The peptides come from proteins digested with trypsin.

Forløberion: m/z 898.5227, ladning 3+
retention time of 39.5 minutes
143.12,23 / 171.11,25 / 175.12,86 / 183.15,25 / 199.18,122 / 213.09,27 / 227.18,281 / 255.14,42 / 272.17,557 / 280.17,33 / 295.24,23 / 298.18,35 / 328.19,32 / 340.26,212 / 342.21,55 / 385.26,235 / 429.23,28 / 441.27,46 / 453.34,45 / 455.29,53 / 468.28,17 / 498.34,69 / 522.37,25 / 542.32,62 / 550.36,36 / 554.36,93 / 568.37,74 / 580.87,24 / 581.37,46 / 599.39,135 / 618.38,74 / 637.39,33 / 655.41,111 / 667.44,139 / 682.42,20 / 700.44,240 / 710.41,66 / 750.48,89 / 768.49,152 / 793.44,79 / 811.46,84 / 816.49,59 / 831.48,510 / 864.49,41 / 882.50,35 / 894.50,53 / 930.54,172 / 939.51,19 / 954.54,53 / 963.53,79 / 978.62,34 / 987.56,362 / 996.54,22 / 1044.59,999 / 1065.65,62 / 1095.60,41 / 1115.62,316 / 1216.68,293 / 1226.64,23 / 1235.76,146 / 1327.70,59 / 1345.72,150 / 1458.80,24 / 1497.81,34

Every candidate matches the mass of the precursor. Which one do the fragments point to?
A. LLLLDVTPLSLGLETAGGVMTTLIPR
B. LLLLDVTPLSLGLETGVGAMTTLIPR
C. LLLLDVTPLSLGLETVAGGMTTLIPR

LLLLDVTPLSLGLETAGGVMTTLIPR (A). How many b and y ions does each candidate match? 24 for A, 21 for B and 21 for C.

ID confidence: high, 99%
Assignments:
y_1+	175.12
y_2+	272.17
y_3+	385.26
y_4+	498.34
y_5+	599.39
y_6+	700.44
y_7+	831.48
y_8+	930.54
y_9+	987.56
y_10+	1044.59
y_11+	1115.62
y_12+	1216.68
y_13+	1345.72
y_14+	1458.80
y_19++	963.53
b_2+	227.18
b_3+	340.26
b_4+	453.34
b_5+	568.37
b_6+	667.44
b_7+	768.49
b_9+	978.62
b_10+	1065.65
b_12+	1235.76
y_2-NH3+	255.14
y_5-H2O+	581.37
y_6-H2O+	682.42
y_6-NH3++	342.21
y_13-H2O+	1327.70
y_15-H2O+	1497.81
y_19-H2O++	954.54
b_5-H2O+	550.36
b_7-H2O+	750.48
a_2+	199.18
int(LG-CO)	143.12
int(LG)	171.11
int(VTP-H2O)	280.17
int(VTP)	298.18
int(LDV)	328.19
int(LDVT)	429.23
int(LLDV)	441.27
int(LLLD)	455.29
int(PLSLG)	468.28